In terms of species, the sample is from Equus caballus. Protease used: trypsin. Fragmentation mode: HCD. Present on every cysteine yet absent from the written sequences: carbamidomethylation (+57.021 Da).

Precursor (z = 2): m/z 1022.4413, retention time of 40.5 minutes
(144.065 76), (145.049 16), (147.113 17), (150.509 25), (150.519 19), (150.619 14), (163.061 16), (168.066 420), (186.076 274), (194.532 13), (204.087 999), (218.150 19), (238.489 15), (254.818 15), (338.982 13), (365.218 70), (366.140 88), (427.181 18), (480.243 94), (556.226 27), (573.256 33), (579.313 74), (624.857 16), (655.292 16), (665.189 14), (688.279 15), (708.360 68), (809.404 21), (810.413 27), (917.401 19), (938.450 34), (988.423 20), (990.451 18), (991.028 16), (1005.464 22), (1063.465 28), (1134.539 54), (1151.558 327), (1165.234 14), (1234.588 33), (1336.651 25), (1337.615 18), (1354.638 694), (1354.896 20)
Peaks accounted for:
mz,ion
204.087,HexNAc
1354.638,Y1
168.066,HexNAc-2H2O
1151.558,Y0
186.076,HexNAc-H2O
480.243,y4
366.140,HexHexNAc
144.065,HexNAc fragment
579.313,y5
365.218,y3
708.360,y6
938.450,y8
573.256,b5
556.226,b5-NH3
1005.464,b9
809.404,y7
988.423,b9-NH3
917.401,b8-NH3
218.150,y2
427.181,b4-NH3
147.113,y1
655.292,b6-NH3
Putative IDs:
* VN(HexNAc2Hex3)ETEVDFAK (0.90)
Molecular formula: C84H134N14O44 | Calculated mass: 2042.8678 Da | Mass error: +0.1 ppm | Bond coverage: 8 of 9 | Organism: Equus caballus | Residues whose order the peaks leave open: V1-N2